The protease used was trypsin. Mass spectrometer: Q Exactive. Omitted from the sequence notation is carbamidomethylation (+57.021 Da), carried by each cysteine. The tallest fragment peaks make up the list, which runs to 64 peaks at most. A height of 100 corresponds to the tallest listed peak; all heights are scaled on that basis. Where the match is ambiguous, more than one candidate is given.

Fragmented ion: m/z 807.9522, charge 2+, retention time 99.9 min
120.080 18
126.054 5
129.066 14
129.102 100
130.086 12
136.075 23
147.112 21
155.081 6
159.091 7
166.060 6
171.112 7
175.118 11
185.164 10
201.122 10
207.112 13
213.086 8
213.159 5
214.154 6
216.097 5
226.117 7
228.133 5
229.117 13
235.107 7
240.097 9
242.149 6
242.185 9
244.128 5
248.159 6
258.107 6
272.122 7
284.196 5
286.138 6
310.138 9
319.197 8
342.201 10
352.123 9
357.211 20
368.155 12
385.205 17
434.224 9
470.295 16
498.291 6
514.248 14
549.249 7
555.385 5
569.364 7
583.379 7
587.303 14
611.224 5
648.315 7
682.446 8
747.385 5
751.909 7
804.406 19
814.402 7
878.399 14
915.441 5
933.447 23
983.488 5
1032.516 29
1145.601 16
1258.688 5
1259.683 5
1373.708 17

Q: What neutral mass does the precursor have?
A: It comes to 1613.890 Da, via (m/z − 1.00728) × 2.

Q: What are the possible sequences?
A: IKDLLVEGVVDDATK
Posterior probability: 0.99

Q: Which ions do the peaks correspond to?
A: {"y1 +K": 147.112, "y2 +T": 248.159, "y3 +A": 319.197, "y4 +D": 434.224, "y5 +D": 549.249, "y6 +V": 648.315, "y7 +V": 747.385, "y8 +G": 804.406, "y9 +E": 933.447, "y10 +V": 1032.516, "y11 +L": 1145.601, "y12 +L": 1258.688, "y13 +D": 1373.708, "b2 +IK": 242.185, "b3 +D": 357.211, "b4 +L": 470.295, "b5 +L": 583.379, "b6 +V": 682.446, "y1-H2O": 129.102, "y1-NH3": 130.086, "y9-H2O": 915.441, "a5": 555.385, "internal VEG": 286.138, "internal DLL": 342.201, "internal VEGV": 385.205, "y12 isotope": 1259.683}

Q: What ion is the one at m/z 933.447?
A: The ion y9 accounts for m/z 933.447: the last 9 residues (EGVVDDATK), charge 1+.

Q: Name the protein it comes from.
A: Serpin B6 (LOC115569722, A0A671Z2S3), residues 208 to 222.

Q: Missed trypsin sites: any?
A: 1 altogether: after K2.